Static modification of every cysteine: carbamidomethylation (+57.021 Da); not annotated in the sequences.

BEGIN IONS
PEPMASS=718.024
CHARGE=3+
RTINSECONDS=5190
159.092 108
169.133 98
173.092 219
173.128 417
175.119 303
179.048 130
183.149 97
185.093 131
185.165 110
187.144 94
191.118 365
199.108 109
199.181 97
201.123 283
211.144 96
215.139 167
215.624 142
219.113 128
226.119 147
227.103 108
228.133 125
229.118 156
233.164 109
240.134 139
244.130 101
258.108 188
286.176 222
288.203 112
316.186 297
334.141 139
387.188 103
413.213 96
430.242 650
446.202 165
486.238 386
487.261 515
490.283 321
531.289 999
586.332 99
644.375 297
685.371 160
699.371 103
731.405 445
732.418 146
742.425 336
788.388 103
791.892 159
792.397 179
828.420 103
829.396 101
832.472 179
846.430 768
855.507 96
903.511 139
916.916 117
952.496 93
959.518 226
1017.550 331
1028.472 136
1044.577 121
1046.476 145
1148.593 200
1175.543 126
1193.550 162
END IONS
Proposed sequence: EKEPQFTDAFLDSITPTGR (99%)
Modifications: none | Formula: C95H146N24O33 | Share of listed intensity explained: 39% | Cleavages seen: 9 of 18 | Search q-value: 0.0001 | From protein: Uncharacterized protein (GL50803_0013288, A8BJE9) | Location: 103-121 | Measured neutral mass: 2151.050 Da | Residues the ladder does not order: E1-E3, P4-A9, P16-G18
Annotated peaks:
y1: 175.119
b3-H2O^2+: 185.093
y4^2+: 215.624
b2-H2O: 240.134
DAF internal: 334.141
b3: 387.188
y4-NH3: 413.213
y4: 430.242
y5: 531.289
y6: 644.375
y7: 731.405
y8-H2O: 828.420
y8: 846.430
y9: 959.518
b9-H2O: 1028.472
b9: 1046.476
b10-H2O: 1175.543
b10: 1193.550

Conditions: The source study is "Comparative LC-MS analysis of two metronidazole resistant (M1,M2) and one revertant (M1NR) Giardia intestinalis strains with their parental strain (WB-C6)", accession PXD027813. The sample originates from Giardia lamblia ATCC 50803. Sample details: material: trophozoite cells; medium: TYI-S-33; strain: WB-C6; genotype: parental, metronidazole sensitive. Proteolysis was carried out with trypsin. Fragmentation: HCD; instrument: Q Exactive Plus.